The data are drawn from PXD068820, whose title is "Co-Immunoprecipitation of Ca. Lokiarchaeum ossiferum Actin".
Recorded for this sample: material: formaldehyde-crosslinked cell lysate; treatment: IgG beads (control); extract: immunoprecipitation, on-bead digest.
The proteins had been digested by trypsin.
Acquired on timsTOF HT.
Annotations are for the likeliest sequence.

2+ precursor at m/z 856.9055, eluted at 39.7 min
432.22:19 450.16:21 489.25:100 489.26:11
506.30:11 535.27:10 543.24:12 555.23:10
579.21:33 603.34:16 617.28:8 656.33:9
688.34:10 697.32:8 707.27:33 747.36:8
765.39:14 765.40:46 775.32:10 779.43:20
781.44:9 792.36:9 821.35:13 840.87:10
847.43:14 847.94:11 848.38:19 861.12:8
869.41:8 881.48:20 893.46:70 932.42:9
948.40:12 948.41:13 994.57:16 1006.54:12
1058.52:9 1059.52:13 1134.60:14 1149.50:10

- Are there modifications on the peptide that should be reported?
  No modifications to list.

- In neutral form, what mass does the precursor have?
  1711.796 Da. Working: subtract the proton mass 1.00728 from the m/z, then multiply by 2.

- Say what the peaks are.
  y4	432.22
y5 +G	489.25
y7 +YI	765.40
y8 +Q	893.46
y9 +L	1006.54
y10 +Q	1134.60
b4	450.16
b5 +E	579.21
b6 +Q	707.27
b8 +LQ	948.41
p-NH3^2	848.38

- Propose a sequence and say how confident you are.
  YGNDEQLQYIGPGMK 0.99

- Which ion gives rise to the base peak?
  The ion y5 accounts for m/z 489.25: the last 5 residues (GPGMK), charge 1+.

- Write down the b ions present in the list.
  b4, b5, b6 and b8.

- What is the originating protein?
  Aminopeptidase (NEF87_000897, A0ABY6HM77), residues 67 to 81.

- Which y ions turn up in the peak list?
  y4, y5, y7, y8, y9 and y10.